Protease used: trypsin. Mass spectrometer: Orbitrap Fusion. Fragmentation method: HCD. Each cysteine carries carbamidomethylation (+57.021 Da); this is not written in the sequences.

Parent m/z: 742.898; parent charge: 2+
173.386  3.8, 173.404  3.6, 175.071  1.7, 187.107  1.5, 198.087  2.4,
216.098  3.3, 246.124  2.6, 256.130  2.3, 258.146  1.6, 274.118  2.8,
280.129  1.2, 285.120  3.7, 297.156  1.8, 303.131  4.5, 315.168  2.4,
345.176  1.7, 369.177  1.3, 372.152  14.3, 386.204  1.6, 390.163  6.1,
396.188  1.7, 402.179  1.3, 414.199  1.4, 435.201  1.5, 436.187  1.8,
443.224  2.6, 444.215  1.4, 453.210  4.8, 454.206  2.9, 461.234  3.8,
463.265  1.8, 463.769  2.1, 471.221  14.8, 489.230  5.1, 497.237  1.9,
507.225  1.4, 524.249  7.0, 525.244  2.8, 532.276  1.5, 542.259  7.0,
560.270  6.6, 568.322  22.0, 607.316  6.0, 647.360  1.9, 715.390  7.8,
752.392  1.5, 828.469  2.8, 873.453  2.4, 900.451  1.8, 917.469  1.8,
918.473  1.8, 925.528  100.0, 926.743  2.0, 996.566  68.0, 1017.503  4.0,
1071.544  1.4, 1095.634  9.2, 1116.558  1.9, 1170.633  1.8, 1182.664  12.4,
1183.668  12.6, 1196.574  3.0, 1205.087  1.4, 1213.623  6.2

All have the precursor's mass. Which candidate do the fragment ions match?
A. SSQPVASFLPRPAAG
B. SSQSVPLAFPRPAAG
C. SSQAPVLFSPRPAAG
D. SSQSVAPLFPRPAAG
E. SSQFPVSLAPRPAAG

Answer: D
How many b and y ions does each candidate match? 8 for A, 12 for B, 8 for C, 16 for D and 7 for E.

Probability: 99%
Assignments:
175.071: b2
187.107: int. SV
198.087: int. SQ-H2O
216.098: int. SQ
258.146: int. SVA
285.120: b3-H2O
297.156: y4-H2O
303.131: b3
315.168: y4
372.152: b4-H2O
386.204: int. QSVA
390.163: b4
461.234: a5
463.265: y9++
463.769: y9++ isotope
471.221: b5-H2O
489.230: b5
532.276: a6
542.259: b6-H2O
560.270: b6
568.322: y6
647.360: y13-NH3++
715.390: y7
752.392: b8-H2O
828.469: y8
900.451: b9-NH3
917.469: b9
918.473: b9 isotope
925.528: y9
996.566: y10
1095.634: y11
1170.633: b11
1182.664: y12
1183.668: y12 isotope